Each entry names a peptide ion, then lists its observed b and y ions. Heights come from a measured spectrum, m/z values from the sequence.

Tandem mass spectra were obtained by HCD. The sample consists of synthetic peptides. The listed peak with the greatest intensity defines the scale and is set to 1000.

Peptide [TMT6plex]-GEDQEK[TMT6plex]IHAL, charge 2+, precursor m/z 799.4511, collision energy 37
203.139=30 y2
287.192=40 b1
340.198=250 y3
416.234=110 b2
531.261=530 b3
573.314=510 b6²⁺
629.856=470 b7²⁺
659.320=70 b4
698.385=1000 b8²⁺
733.904=310 b9²⁺
788.362=170 b5
810.540=100 y5
939.582=50 y6
1067.641=120 y7
1145.620=120 b6
1182.668=40 y8
1258.704=70 b7
1311.711=30 y9

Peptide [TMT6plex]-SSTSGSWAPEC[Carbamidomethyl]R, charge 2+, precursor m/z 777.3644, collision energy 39
175.119=860 y1
317.202=430 b1
335.150=1000 y2
404.234=240 b2
464.192=50 y3
505.282=190 b3
561.245=430 y4
592.314=240 b4
632.282=210 y5
649.335=440 b5
736.367=850 b6
818.361=110 y6
922.447=260 b7
962.415=90 y8
993.484=140 b8
1049.447=120 y9
1150.495=60 y10
1237.527=100 y11
1379.610=90 b11

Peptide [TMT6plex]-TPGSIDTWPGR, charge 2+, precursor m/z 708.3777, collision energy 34
175.119=150 y1
232.140=10 y2
329.193=230 y3
331.218=920 b1
485.292=30 b3
515.273=70 y4
543.272=60 y10²⁺
572.324=70 b4
616.320=1000 y5
685.408=40 b5
731.347=70 y6
800.435=530 b6
901.483=150 b7
931.463=20 y8
988.485=40 y9
1085.537=640 y10
1087.562=80 b8
1241.636=30 b10

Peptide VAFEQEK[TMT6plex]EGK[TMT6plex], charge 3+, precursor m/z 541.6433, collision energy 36
171.113=260 b2
318.181=100 b3
376.276=310 y1
433.297=430 y2
460.302=590 y4²⁺
524.824=740 y5²⁺
562.340=320 y3
588.853=1000 y6²⁺
653.374=830 y7²⁺
726.909=980 y8²⁺
762.427=440 y9²⁺

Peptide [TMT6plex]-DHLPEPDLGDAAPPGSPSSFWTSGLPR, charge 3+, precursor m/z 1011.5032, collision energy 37
175.119=40 y1
272.172=140 y2
298.174=60 b3²⁺
345.197=170 b1
346.700=30 b4²⁺
385.256=20 y3
411.221=210 b5²⁺
442.277=60 y4
459.748=30 b6²⁺
482.256=610 b2
517.261=410 b7²⁺
529.309=70 y5
573.803=100 b8²⁺
595.340=1000 b3
602.314=60 b9²⁺
617.814=60 y11²⁺
630.357=100 y6
659.827=400 b10²⁺
661.330=30 y12²⁺
692.393=30 b4
695.346=100 b11²⁺
730.865=20 b12²⁺
738.367=130 y14²⁺
786.894=470 y15²⁺
816.436=90 y7
821.435=310 b5
963.505=40 y8
1033.515=60 b7
1050.537=40 y9
1137.569=30 y10
1146.599=10 b8
1234.621=160 y11
1318.648=40 b10
1321.654=20 y12
1378.675=50 y13
1389.685=40 b11
1460.722=40 b12
1475.728=100 y14
1572.781=90 y15

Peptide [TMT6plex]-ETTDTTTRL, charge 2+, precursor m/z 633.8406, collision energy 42
132.102=30 y1
288.203=90 y2
359.213=450 b1
389.251=90 y3
460.260=260 b2
490.298=60 y4
561.308=190 b3
568.293=140 b8²⁺
591.346=690 y5
676.335=1000 b4
706.373=50 y6
777.383=280 b5
807.421=60 y7
878.430=130 b6
908.468=130 y8
979.478=90 b7

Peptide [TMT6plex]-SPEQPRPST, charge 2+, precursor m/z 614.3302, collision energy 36
120.066=40 y1
207.098=30 y2
304.150=370 y3
317.202=700 b1
460.251=20 y4
462.759=740 b6²⁺
511.285=30 b7²⁺
543.298=580 b3
554.801=220 b8²⁺
557.304=350 y5
671.356=890 b4
685.363=350 y6
768.409=50 b5
814.405=70 y7
911.458=1000 y8
924.510=20 b6

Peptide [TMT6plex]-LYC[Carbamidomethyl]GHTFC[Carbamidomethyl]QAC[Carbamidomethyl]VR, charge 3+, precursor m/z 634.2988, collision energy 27
175.119=290 y1
274.187=60 y2
343.254=90 b1
397.176=60 y6²⁺
430.718=1000 b5²⁺
434.218=130 y3
481.242=1000 b6²⁺
505.255=250 y4
506.318=60 b2
521.234=70 y8²⁺
554.776=150 b7²⁺
589.763=90 y9²⁺
633.314=390 y5
666.348=140 b3
698.821=100 b9²⁺
723.370=490 b4
734.339=70 b10²⁺
779.821=50 y12²⁺
793.344=820 y6
860.429=160 b5
863.889=60 b12²⁺
940.413=730 y7
1041.460=570 y8

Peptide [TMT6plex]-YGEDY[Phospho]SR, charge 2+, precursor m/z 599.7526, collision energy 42
175.119=900 y1
262.151=150 y2
393.234=220 b1
450.255=120 b2
505.181=540 y3
579.298=220 b3
620.208=140 y4
694.325=1000 b4
806.272=270 y6
937.354=90 b5

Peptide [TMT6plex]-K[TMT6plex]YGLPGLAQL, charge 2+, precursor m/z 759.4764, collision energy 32
132.102=40 y1
260.160=200 y2
331.198=80 y3
509.328=90 b5²⁺
537.839=920 b6²⁺
587.428=170 b1
594.381=1000 b7²⁺
598.356=350 y6
629.900=860 b8²⁺
693.929=440 b9²⁺
807.513=160 b3
920.597=390 b4
1074.671=80 b6
1187.755=110 b7
1258.792=100 b8